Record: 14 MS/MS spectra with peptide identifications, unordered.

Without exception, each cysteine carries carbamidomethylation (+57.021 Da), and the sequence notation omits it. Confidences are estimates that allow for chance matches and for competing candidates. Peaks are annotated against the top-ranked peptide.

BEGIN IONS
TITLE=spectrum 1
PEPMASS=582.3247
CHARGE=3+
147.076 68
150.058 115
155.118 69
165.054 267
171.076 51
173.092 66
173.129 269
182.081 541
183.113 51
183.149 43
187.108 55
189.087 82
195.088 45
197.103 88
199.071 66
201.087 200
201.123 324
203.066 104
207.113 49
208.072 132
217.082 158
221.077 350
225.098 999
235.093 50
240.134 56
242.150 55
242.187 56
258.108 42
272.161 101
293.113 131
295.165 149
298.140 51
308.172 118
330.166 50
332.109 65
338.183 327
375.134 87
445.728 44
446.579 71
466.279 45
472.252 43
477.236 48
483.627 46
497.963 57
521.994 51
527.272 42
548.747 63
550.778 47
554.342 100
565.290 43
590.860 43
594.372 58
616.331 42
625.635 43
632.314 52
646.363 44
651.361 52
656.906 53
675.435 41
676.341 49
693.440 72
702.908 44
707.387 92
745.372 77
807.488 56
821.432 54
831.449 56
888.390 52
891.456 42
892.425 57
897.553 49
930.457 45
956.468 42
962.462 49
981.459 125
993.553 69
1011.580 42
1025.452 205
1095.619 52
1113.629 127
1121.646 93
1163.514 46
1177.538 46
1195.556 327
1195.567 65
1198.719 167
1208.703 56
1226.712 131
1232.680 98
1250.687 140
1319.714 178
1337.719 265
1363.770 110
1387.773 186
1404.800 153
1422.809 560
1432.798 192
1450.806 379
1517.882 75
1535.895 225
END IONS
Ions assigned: {"182.08": "y1", "295.17": "y2", "225.10": "b2", "338.18": "b3", "466.28": "b4", "594.37": "b5", "693.44": "b6", "807.49": "b7", "993.55": "b9", "1121.65": "b10", "1250.69": "b11", "1337.72": "b12", "1450.81": "b13", "675.44": "b6-H2O", "1232.68": "b11-H2O", "1319.71": "b12-H2O", "1432.80": "b13-H2O", "197.10": "a2", "1422.81": "a13", "330.17": "int(ESI)"}
Ranked matches:
- SHIKKVNGEKESIIY - 0.99
Protein's organism: Caenorhabditis elegans | Neutral mass: 1743.952 Da | Specificity: one end was not made by the enzyme

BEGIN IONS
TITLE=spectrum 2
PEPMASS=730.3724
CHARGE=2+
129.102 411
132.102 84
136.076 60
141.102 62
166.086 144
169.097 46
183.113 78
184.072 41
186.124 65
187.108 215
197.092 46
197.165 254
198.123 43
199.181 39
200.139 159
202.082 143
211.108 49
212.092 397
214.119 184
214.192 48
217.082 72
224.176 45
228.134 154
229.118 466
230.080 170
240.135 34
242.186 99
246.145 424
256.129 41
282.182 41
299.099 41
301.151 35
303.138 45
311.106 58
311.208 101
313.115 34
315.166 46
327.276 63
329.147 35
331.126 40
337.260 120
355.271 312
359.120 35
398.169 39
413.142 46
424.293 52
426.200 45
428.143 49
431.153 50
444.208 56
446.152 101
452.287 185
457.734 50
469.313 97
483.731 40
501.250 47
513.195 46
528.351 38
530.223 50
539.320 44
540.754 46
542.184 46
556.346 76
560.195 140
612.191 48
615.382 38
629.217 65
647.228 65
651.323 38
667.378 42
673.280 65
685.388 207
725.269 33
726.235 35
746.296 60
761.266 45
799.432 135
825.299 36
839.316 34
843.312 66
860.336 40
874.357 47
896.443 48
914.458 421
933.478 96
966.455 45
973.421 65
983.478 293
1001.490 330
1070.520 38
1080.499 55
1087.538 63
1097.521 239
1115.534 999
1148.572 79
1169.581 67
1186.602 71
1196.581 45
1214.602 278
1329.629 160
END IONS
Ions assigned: {"132.10": "y1", "246.15": "y2", "242.19": "b2", "355.27": "b3", "469.31": "b4", "556.35": "b5", "685.39": "b6", "799.43": "b7", "914.46": "b8", "457.73": "b8 2+", "1001.49": "b9", "501.25": "b9 2+", "1115.53": "b10", "1214.60": "b11", "228.13": "y2-H2O", "229.12": "y2-NH3", "973.42": "y9-H2O", "224.18": "b2-H2O", "337.26": "b3-H2O", "452.29": "b4-NH3", "539.32": "b5-NH3", "667.38": "b6-H2O", "896.44": "b8-H2O", "983.48": "b9-H2O", "1097.52": "b10-H2O", "1196.58": "b11-H2O", "214.19": "a2", "327.28": "a3", "528.35": "a5", "1087.54": "a10", "1186.60": "a11", "184.07": "int(NS-H2O)", "186.12": "int(NV-CO)", "202.08": "int(NS)", "214.12": "int(NV)", "217.08": "int(SE)", "230.08": "int(ND)", "301.15": "int(SNV)", "313.12": "int(NSE-H2O)", "315.17": "int(INS)", "331.13": "int(NSE)", "359.12": "int(END)", "431.15": "int(NDSN)", "444.21": "int(INSE)", "446.15": "int(SEND)"}
Ranked matches:
- KIINSENDSNVNL - 0.99
Protein's organism: Caenorhabditis elegans | Neutral mass: 1458.730 Da | Specificity: one end was not made by the enzyme

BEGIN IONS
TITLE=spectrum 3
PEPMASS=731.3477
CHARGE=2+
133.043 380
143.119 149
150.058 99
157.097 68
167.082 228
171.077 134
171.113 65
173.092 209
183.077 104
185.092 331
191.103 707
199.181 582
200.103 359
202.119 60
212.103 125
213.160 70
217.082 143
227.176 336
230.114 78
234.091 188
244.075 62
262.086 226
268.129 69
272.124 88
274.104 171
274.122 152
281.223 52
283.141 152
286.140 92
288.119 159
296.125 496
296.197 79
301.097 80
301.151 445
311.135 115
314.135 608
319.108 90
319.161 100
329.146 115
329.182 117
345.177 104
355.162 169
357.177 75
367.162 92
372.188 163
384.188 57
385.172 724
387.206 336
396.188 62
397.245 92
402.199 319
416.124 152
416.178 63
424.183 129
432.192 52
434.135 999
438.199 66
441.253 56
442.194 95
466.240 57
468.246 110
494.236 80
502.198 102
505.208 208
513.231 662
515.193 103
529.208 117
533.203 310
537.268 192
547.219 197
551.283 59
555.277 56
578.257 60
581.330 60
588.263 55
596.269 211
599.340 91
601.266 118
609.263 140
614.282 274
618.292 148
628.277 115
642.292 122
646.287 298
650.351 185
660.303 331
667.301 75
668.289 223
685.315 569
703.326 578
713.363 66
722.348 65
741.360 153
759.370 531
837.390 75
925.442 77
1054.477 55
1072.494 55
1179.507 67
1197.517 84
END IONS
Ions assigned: {"191.10": "y2", "319.16": "y3", "703.33": "y7", "227.18": "b2", "387.21": "b3", "660.30": "b6", "759.37": "b7", "1072.49": "b10", "173.09": "y2-H2O", "301.15": "y3-H2O", "372.19": "y4-H2O", "588.26": "y6-H2O", "685.32": "y7-H2O", "642.29": "b6-H2O", "741.36": "b7-H2O", "925.44": "b9-H2O", "199.18": "a2", "722.35": "p-H2O 2+", "272.12": "int(GDV)", "274.10": "int(TGD)", "288.12": "int(SEA)", "296.13": "int(PSE-H2O)", "301.10": "int(CTG-H2O)", "311.14": "int(EAQ-H2O)", "314.14": "int(PSE)", "319.11": "int(CTG)", "329.15": "int(EAQ)", "385.17": "int(PSEA)", "416.18": "int(SEAQ)", "432.19": "int(LCTG)", "434.14": "int(CTGD)", "513.23": "int(PSEAQ)", "614.28": "int(PSEAQT)", "133.04": "imm C(cam)"}
Ranked matches:
- LLCTGDVPSEAQTA - 0.99
Protein's organism: Caenorhabditis elegans | Neutral mass: 1460.681 Da | Specificity: one end was not made by the enzyme

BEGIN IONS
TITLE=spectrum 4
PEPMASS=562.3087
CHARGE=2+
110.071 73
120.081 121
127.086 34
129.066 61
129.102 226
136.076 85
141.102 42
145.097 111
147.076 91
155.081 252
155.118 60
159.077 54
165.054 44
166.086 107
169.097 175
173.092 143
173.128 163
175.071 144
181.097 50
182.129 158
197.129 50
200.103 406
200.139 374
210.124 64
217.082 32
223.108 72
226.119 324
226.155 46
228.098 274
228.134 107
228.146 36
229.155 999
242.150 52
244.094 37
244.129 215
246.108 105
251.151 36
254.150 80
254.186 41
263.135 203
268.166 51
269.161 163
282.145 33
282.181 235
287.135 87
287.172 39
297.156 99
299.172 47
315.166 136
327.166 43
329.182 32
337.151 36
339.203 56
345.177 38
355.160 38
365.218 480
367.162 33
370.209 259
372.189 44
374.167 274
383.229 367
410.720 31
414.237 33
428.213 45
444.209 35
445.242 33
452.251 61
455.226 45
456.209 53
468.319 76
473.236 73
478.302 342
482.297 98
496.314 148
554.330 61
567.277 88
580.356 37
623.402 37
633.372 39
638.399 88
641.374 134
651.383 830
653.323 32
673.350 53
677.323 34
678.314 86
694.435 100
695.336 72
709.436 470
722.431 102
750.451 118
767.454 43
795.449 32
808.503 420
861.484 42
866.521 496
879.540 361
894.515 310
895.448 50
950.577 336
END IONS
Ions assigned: {"269.16": "y2", "370.21": "y3", "554.33": "y5", "651.38": "y6", "750.45": "y7", "175.07": "b2", "246.11": "b3", "374.17": "b4", "473.24": "b5", "251.15": "y2-H2O", "633.37": "y6-H2O", "861.48": "y8-NH3", "228.10": "b3-H2O", "455.23": "b5-H2O", "456.21": "b5-NH3", "147.08": "a2", "445.24": "a5", "110.07": "imm H"}
Ranked matches:
- SSAQVPAITIH - 0.99
Neutral mass: 1122.603 Da | Specificity: one end was not made by the enzyme

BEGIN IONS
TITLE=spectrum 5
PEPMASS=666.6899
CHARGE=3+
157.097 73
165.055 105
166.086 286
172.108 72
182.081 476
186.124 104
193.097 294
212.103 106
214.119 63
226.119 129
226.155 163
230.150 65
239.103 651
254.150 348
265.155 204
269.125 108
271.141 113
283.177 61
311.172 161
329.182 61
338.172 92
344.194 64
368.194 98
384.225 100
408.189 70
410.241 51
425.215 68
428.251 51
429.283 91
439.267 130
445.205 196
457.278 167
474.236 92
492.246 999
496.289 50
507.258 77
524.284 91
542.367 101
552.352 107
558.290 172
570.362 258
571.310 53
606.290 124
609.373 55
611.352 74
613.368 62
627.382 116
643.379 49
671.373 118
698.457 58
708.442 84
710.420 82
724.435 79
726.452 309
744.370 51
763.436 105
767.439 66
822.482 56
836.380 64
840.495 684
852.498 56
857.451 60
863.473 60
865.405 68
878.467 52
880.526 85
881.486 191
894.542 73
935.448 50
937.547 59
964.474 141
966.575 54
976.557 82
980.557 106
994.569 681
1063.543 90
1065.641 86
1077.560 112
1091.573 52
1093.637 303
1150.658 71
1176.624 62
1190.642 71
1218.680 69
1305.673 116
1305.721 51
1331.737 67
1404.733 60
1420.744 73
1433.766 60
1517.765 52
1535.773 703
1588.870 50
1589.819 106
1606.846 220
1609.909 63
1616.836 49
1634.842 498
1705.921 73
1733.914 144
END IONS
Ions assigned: {"166.09": "y1", "265.16": "y2", "445.21": "b4", "558.29": "b5", "671.37": "b6", "1218.68": "b11", "1305.72": "b12", "1420.74": "b13", "1535.77": "b14", "1634.84": "b15", "1733.91": "b16", "1517.77": "b14-H2O", "1616.84": "b15-H2O", "643.38": "a6", "1606.85": "a15", "1705.92": "a16"}
Ranked matches:
- SNKDIIKKAGYSDDVVVF - 0.99
Protein's organism: Caenorhabditis elegans | Neutral mass: 1997.048 Da | Specificity: one end was not made by the enzyme

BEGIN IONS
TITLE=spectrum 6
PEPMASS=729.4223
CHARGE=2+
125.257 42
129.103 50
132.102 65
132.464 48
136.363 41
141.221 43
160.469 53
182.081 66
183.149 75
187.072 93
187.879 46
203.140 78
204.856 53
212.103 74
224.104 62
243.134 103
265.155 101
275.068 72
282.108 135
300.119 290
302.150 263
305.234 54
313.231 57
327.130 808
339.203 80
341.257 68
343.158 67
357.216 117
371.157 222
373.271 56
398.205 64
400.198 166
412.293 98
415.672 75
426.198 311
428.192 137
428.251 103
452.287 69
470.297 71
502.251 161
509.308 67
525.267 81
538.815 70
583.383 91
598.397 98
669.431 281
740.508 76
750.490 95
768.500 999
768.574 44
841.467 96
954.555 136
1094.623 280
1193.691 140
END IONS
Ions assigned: {"265.16": "y2", "341.26": "b3", "412.29": "b4", "598.40": "b6", "669.43": "b7", "768.50": "b8", "1094.62": "b11", "1193.69": "b12", "750.49": "b8-H2O", "538.82": "b11-H2O 2+", "740.51": "a8", "327.13": "int(PND)", "357.22": "int(VASV)", "426.20": "int(VPND)", "525.27": "int(PNDVV)"}
Ranked matches:
- KLVASVAVPNDVVF - 0.99
Protein's organism: Caenorhabditis elegans | Neutral mass: 1456.830 Da | Specificity: one end was not made by the enzyme

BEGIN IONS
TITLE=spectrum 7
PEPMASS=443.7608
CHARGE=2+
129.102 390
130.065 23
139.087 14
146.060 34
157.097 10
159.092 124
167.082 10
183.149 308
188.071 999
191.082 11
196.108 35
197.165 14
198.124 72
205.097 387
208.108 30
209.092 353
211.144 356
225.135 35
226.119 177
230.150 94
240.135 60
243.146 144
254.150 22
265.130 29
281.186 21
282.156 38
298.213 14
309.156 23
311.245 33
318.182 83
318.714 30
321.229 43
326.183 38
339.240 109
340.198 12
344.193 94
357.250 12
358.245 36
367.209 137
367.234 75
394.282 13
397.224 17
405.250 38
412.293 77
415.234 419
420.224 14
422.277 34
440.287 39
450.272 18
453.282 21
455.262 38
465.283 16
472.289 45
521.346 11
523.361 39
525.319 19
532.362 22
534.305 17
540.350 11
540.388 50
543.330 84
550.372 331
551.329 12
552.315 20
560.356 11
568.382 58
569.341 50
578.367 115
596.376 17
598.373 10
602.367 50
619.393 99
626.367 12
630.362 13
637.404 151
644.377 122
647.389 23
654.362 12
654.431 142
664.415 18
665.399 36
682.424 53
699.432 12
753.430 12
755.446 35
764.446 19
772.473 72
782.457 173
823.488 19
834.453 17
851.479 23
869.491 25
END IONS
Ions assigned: {"205.10": "y1", "318.18": "y2", "415.23": "y3", "543.33": "y4", "644.38": "y5", "772.47": "y6", "243.15": "b2", "344.19": "b3", "472.29": "b4", "569.34": "b5", "682.42": "b6", "397.22": "y3-H2O", "525.32": "y4-H2O", "626.37": "y5-H2O", "755.45": "y6-NH3", "225.14": "b2-H2O", "226.12": "b2-NH3", "326.18": "b3-H2O", "455.26": "b4-NH3", "551.33": "b5-H2O", "552.32": "b5-NH3", "664.42": "b6-H2O", "665.40": "b6-NH3", "654.43": "a6", "339.24": "int(KPI)", "358.25": "int(KTK)", "440.29": "int(TKPI)", "159.09": "imm W"}
Ranked matches:
- NKTKPIW - 0.99
Protein's organism: Caenorhabditis elegans | Neutral mass: 885.507 Da

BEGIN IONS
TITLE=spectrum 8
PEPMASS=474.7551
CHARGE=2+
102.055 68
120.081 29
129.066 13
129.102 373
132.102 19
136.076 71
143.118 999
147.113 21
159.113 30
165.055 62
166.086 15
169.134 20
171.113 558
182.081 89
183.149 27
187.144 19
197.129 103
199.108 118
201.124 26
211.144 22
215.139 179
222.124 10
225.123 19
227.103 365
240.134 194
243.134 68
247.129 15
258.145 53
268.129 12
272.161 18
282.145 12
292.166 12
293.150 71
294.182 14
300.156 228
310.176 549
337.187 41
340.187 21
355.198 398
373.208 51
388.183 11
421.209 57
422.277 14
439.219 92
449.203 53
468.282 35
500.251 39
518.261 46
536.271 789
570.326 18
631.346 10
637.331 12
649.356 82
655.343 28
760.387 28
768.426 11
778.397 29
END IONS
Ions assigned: {"182.08": "y1", "310.18": "y2", "439.22": "y3", "536.27": "y4", "649.36": "y5", "778.40": "y6", "171.11": "b2", "300.16": "b3", "292.17": "y2-H2O", "293.15": "y2-NH3", "421.21": "y3-H2O", "518.26": "y4-H2O", "631.35": "y5-H2O", "760.39": "y6-H2O", "282.15": "b3-H2O", "143.12": "a2", "272.16": "a3", "183.15": "int(IP-CO)", "199.11": "int(PE-CO)", "211.14": "int(IP)", "215.14": "int(IE-CO)", "225.12": "int(IE-H2O)", "227.10": "int(PE)", "240.13": "int(EK-H2O)", "243.13": "int(IE)", "258.15": "int(EK)", "337.19": "int(PEK-H2O)", "340.19": "int(EIP)", "355.20": "int(PEK)", "468.28": "int(IPEK)", "102.06": "imm E", "136.08": "imm Y"}
Ranked matches:
- GIEIPEKY - 0.99
Protein's organism: Caenorhabditis elegans | Neutral mass: 947.496 Da | Specificity: one end was not made by the enzyme

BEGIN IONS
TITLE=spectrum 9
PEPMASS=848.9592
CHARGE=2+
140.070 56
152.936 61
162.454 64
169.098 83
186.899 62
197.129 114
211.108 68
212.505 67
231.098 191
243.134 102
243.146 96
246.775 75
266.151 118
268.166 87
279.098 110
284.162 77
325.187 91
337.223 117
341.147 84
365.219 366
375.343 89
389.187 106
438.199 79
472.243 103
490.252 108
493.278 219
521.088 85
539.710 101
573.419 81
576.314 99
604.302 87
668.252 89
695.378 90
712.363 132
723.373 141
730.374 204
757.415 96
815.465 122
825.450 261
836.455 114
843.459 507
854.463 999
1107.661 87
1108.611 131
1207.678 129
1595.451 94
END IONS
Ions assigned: {"490.25": "y4", "757.42": "y7", "854.46": "y8", "243.15": "b2", "730.37": "b7", "843.46": "b8", "1108.61": "b11", "1207.68": "b12", "243.13": "y2-H2O", "472.24": "y4-H2O", "836.46": "y8-H2O", "712.36": "b7-H2O", "825.45": "b8-H2O", "815.47": "a8", "169.10": "int(PA)", "231.10": "int(TE)", "266.15": "int(PPA)", "268.17": "int(PAV)", "365.22": "int(PPAV)", "493.28": "int(PPAVQ)"}
Ranked matches:
- NKAESSILPPAVQTEL - 0.90
Protein's organism: Caenorhabditis elegans | Neutral mass: 1695.904 Da | Specificity: one end was not made by the enzyme

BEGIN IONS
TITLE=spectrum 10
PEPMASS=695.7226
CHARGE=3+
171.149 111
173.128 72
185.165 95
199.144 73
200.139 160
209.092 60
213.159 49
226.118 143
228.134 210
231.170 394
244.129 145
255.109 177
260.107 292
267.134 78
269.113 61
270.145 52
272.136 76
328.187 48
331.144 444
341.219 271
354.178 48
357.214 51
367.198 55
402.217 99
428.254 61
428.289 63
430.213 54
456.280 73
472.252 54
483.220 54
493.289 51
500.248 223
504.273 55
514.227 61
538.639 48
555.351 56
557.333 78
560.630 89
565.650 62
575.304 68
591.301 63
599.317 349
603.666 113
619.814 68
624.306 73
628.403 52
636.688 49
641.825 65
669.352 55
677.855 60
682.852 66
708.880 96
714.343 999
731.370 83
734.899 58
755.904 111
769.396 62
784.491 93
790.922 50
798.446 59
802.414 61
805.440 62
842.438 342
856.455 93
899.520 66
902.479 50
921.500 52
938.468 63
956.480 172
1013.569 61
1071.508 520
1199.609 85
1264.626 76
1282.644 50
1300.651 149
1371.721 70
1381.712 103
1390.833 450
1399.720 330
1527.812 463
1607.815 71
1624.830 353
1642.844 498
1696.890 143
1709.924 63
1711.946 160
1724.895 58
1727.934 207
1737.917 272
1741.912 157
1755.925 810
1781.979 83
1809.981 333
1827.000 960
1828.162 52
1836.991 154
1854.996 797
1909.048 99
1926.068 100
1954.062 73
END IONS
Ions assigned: {"231.17": "y2", "272.14": "b2", "500.25": "b4", "599.32": "b5", "714.34": "b6", "842.44": "b7", "956.48": "b8", "1071.51": "b9", "1199.61": "b10", "1300.65": "b11", "1399.72": "b12", "1527.81": "b13", "1642.84": "b14", "1755.93": "b15", "1855.00": "b16", "1954.06": "b17", "213.16": "y2-H2O", "255.11": "b2-NH3", "354.18": "b3-NH3", "483.22": "b4-NH3", "938.47": "b8-H2O", "591.30": "b10-H2O 2+", "1282.64": "b11-H2O", "641.83": "b11-H2O 2+", "1381.71": "b12-H2O", "755.90": "b13-NH3 2+", "1624.83": "b14-H2O", "1737.92": "b15-H2O", "1836.99": "b16-H2O", "472.25": "a4", "1371.72": "a12", "1727.93": "a15", "1827.00": "a16", "1926.07": "a17", "171.15": "int(VV-CO)", "199.14": "int(VV)", "244.13": "int(DK)", "328.19": "int(VEV)", "357.21": "int(KDL)", "456.28": "int(VKDL)"}
Ranked matches:
- DRVEVDKNDKTVKDLVVL - 0.99
Protein's organism: Caenorhabditis elegans | Neutral mass: 2084.146 Da | Specificity: one end was not made by the enzyme

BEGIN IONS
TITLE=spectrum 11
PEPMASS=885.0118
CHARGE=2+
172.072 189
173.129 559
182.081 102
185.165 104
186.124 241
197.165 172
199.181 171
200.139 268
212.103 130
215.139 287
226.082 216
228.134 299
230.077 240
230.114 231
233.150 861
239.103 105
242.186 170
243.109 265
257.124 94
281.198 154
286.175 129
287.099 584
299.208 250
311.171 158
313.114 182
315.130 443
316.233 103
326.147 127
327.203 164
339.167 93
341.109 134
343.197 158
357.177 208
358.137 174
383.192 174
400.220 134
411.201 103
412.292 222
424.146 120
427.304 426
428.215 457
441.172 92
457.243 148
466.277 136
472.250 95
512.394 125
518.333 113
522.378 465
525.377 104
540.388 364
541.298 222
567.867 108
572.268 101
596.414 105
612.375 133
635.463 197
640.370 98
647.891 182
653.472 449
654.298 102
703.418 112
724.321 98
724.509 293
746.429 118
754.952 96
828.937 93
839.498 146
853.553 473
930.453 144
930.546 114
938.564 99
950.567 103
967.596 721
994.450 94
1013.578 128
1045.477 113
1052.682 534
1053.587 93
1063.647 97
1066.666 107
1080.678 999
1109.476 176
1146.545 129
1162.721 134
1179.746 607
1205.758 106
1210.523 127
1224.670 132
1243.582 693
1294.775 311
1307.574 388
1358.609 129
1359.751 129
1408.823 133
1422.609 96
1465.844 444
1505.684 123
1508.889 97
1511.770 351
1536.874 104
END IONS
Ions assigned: {"233.15": "y2", "242.19": "b2", "299.21": "b3", "427.30": "b4", "540.39": "b5", "653.47": "b6", "724.51": "b7", "853.55": "b8", "967.60": "b9", "1080.68": "b10", "1179.75": "b11", "1294.78": "b12", "647.89": "b12 2+", "1408.82": "b13", "1465.84": "b14", "1536.87": "b15", "215.14": "y2-H2O", "286.18": "y3-H2O", "343.20": "y4-H2O", "457.24": "y5-H2O", "572.27": "y6-H2O", "281.20": "b3-H2O", "522.38": "b5-H2O", "635.46": "b6-H2O", "950.57": "b9-NH3", "1063.65": "b10-NH3", "1162.72": "b11-NH3", "512.39": "a5", "1052.68": "a10", "1508.89": "a15", "212.10": "int(GAT-H2O)", "230.11": "int(GAT)", "243.11": "int(NGA)", "287.10": "int(DNG)", "315.13": "int(AEN)", "327.20": "int(NLV)", "339.17": "int(ENL-H2O)", "357.18": "int(ENL)", "358.14": "int(DNGA)", "412.29": "int(IGKI)", "428.22": "int(IAEN)"}
Ranked matches:
- KIGKIIAENLVDNGATL - 0.99
Protein's organism: Caenorhabditis elegans | Neutral mass: 1768.009 Da | Specificity: one end was not made by the enzyme

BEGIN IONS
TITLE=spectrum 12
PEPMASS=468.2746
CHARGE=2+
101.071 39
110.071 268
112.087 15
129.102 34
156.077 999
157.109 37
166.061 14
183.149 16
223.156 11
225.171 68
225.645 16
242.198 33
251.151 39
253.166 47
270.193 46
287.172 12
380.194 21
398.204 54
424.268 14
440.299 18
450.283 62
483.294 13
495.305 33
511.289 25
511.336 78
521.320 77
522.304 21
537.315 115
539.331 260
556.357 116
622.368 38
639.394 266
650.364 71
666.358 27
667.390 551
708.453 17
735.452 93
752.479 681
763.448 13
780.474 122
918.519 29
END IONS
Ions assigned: {"156.08": "y1", "666.36": "y6", "270.19": "b2", "539.33": "b5", "667.39": "b6", "780.47": "b7", "251.15": "y2-H2O", "380.19": "y3-NH3", "253.17": "b2-NH3", "450.28": "b4-H2O", "225.65": "b4-H2O 2+", "521.32": "b5-H2O", "522.30": "b5-NH3", "650.36": "b6-NH3", "763.45": "b7-NH3", "242.20": "a2", "511.34": "a5", "639.39": "a6", "752.48": "a7", "398.20": "int(PTAQ)", "511.29": "int(PTAQI)", "101.07": "imm Q", "110.07": "imm H", "112.09": "imm R-NH3"}
Ranked matches:
- RLPTAQIH - 0.99
Protein's organism: Caenorhabditis elegans | Neutral mass: 934.535 Da | Specificity: one end was not made by the enzyme

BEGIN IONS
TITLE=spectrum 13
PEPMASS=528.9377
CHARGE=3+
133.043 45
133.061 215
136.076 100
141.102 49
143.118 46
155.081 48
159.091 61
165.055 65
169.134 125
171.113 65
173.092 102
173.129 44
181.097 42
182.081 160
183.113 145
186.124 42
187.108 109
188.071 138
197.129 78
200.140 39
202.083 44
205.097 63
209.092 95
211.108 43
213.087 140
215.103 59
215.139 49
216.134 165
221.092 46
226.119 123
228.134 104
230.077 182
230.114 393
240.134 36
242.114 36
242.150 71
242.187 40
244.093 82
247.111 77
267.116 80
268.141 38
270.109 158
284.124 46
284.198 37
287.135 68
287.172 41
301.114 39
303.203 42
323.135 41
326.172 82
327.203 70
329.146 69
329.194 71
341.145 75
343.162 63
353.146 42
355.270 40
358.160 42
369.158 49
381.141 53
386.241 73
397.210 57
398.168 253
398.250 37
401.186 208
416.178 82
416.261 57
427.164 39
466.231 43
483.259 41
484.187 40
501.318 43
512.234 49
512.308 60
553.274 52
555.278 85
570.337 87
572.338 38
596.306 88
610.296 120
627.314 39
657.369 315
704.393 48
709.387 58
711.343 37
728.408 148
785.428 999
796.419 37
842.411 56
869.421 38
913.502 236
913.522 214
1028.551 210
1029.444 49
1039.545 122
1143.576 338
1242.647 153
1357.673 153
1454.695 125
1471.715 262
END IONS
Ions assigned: {"173.09": "y2", "329.19": "y3", "570.34": "y5", "657.37": "y6", "728.41": "y7", "785.43": "y8", "913.52": "y9", "1028.55": "y10", "1143.58": "y11", "1242.65": "y12", "1357.67": "y13", "1471.72": "y14", "228.13": "b2", "343.16": "b3", "155.08": "y2-H2O", "1454.70": "y14-NH3", "211.11": "b2-NH3", "200.14": "a2", "329.15": "int(NDV)", "398.25": "int(IQR)", "416.18": "int(DDKG)"}
Ranked matches:
- INDVDDKGASIQRPG - 0.99
Protein's organism: Caenorhabditis elegans | Neutral mass: 1583.791 Da | Specificity: one end was not made by the enzyme

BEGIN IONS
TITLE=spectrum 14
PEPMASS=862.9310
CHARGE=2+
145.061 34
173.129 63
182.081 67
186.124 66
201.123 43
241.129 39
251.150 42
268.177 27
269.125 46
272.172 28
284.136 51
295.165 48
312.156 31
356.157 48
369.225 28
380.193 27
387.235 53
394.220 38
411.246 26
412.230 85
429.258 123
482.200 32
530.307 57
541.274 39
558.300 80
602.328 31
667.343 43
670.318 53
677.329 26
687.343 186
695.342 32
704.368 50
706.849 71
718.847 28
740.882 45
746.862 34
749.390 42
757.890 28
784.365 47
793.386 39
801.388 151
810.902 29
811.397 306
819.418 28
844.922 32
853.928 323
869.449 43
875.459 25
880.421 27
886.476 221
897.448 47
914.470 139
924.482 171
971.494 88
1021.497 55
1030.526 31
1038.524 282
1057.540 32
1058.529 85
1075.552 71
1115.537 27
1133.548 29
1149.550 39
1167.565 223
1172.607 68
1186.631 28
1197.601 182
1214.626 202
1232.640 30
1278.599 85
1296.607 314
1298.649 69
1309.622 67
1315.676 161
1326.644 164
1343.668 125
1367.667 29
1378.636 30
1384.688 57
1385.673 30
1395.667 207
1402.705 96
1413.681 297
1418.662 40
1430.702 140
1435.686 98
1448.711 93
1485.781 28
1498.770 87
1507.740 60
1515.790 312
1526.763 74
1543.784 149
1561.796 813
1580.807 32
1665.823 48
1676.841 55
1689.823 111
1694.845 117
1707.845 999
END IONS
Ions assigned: {"182.08": "y1", "295.17": "y2", "667.34": "y5", "811.40": "y7", "924.48": "y8", "1038.52": "y9", "1167.57": "y10", "1296.61": "y11", "1580.81": "y13", "819.42": "y14 2+", "145.06": "b2", "429.26": "b4", "558.30": "b5", "687.34": "b6", "801.39": "b7", "914.47": "b8", "971.49": "b9", "1058.53": "b10", "1214.63": "b11", "1343.67": "b12", "1430.70": "b13", "1543.78": "b14", "793.39": "y7-H2O", "1021.50": "y9-NH3", "1149.55": "y10-H2O", "1278.60": "y11-H2O", "1435.69": "y12-NH3", "810.90": "y14-NH3 2+", "411.25": "b4-H2O", "412.23": "b4-NH3", "541.27": "b5-NH3", "670.32": "b6-NH3", "784.37": "b7-NH3", "897.45": "b8-NH3", "1197.60": "b11-NH3", "1326.64": "b12-NH3", "1413.68": "b13-NH3", "706.85": "b13-H2O 2+", "1526.76": "b14-NH3", "530.31": "a5", "886.48": "a8", "1030.53": "a10", "1186.63": "a11", "1315.68": "a12", "1402.71": "a13", "1515.79": "a14", "853.93": "p-H2O 2+", "173.13": "int(SI-CO)", "186.12": "int(GK)", "201.12": "int(SI)"}
Ranked matches:
- SGKREENIGSRESIY - 0.99
Protein's organism: Caenorhabditis elegans | Neutral mass: 1723.847 Da | Specificity: one end was not made by the enzyme

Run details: Sample species: Caenorhabditis elegans. The study asks whether the disordered C-terminal domain of the synaptonemal complex protein SYP-4 carries phosphorylation sites that regulate meiotic crossovers in C. elegans. HA-tagged SYP-4 was immunoprecipitated from meiotic nuclei of synchronised young adults (three biological replicates; two trypsin-digested, one chymotrypsin-digested) and analysed for phosphosites. There are no treatment or genotype comparisons. Peptides were produced with chymotrypsin as the protease.